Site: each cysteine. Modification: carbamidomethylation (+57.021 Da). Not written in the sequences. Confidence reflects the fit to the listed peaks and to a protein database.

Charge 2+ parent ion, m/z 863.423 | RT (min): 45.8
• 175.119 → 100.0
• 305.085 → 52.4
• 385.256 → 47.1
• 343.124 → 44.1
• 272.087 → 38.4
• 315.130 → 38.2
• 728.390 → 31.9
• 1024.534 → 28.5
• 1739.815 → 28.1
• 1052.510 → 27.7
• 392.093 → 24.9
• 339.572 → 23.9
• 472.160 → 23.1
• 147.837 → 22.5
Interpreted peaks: 175.119 = y1 +R, 385.256 = y3 +PL, 272.087 = b2 +[Formyl]-QD, 343.124 = b3 +A, 472.160 = b4 +E, 1024.534 = y8-NH3, 315.130 = a3
First choice: [Formyl]-QDAENVEEELRPLR [0.40]

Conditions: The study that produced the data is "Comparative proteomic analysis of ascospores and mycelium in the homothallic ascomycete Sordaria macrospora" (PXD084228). The sample was obtained from Sordaria macrospora. Digestion was done with trypsin. Fragmentation by HCD; spectra measured on Q Exactive HF.